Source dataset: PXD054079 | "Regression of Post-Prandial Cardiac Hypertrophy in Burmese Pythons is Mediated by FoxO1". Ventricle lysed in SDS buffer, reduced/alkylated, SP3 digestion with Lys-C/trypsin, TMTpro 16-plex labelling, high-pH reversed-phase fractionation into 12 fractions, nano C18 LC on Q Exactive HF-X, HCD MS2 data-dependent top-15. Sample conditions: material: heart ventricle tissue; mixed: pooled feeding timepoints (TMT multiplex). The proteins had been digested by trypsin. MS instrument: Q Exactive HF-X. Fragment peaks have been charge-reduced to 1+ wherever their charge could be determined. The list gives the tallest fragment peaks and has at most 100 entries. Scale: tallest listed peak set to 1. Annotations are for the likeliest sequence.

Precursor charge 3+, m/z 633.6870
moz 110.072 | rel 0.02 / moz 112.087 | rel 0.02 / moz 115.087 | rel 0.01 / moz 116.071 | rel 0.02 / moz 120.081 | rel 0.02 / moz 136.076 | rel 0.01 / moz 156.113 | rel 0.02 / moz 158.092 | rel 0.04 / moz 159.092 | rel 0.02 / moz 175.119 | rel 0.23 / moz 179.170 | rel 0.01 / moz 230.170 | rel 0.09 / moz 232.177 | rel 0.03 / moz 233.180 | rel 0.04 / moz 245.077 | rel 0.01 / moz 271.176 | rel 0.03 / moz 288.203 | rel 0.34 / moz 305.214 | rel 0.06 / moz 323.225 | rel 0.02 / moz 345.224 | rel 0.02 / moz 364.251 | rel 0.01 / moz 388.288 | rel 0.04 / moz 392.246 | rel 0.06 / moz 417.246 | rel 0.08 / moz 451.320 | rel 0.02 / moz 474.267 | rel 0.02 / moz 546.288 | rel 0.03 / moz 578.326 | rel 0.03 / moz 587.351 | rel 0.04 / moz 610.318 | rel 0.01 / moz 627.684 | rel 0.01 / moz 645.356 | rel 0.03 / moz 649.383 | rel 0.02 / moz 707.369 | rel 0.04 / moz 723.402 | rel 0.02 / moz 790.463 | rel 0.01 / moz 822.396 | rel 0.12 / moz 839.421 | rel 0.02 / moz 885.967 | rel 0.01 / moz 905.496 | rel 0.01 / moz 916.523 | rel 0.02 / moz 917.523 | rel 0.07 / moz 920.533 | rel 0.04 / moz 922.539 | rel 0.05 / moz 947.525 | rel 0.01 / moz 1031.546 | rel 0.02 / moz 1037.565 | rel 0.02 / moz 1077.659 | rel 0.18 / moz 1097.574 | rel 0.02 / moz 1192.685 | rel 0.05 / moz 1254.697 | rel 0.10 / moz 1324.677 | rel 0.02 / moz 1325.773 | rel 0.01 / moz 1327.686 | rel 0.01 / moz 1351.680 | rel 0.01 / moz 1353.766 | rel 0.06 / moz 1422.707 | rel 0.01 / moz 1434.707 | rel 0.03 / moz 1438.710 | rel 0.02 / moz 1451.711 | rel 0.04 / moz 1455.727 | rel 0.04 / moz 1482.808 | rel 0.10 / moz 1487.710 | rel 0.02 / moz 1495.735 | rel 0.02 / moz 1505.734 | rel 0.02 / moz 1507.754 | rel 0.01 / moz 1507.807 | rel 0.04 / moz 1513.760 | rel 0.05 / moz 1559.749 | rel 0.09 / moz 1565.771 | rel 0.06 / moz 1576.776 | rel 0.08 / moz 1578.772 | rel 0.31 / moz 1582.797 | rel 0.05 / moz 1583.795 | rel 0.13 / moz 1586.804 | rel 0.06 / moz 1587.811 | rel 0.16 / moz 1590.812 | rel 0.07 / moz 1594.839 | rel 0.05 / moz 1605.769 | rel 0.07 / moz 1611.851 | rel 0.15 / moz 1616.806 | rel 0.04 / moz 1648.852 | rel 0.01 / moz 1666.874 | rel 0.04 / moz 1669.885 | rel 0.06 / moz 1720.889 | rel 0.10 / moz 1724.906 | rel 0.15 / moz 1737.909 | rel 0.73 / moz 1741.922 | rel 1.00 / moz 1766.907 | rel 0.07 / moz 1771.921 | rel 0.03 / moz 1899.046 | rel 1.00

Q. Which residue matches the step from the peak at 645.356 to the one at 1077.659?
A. The gap amounts to 432.303; the matching residue is lysine (K) with a TMTpro tag at residue mass 432.302.

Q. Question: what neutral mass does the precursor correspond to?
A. Take the m/z, subtract 1.00728, multiply what remains by 3, and you get 1898.039 Da.

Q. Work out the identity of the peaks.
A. y1 +R = 175.119 | y2 +L = 288.203 | y3 +E = 417.246 | y4 +E = 546.288 | y5 +V = 645.356 | y6 +K[+304.2071] = 1077.659 | y7 +D = 1192.685 | y9 +WE = 1507.807 | b1 +[+304.2071]-S = 392.246 | b2 +W = 578.326 | b3 +E = 707.369 | b4 +D = 822.396 | b5 +K[+304.2071] = 1254.697 | b6 +V = 1353.766 | b7 +E = 1482.808 | b8 +E = 1611.851 | y1-NH3 = 158.092 | y2-NH3 = 271.176 | a1 = 364.251 | a6 = 1325.773 | p-H2O+++ = 627.684 | p = 1899.046 | int(K[+304.2071]VEE) = 790.463 | imm(R-NH3) = 112.087 | imm(W) = 159.092 | intact tag = 305.214

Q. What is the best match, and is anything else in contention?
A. [+304.2071]-SWEDK[+304.2071]VEELR
Est. probability: 0.99

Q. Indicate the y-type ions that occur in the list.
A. y1, y2, y3, y4, y5, y6, y7 and y9.

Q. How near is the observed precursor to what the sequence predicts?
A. Theoretical m/z 633.6871; mass error -0.2 ppm.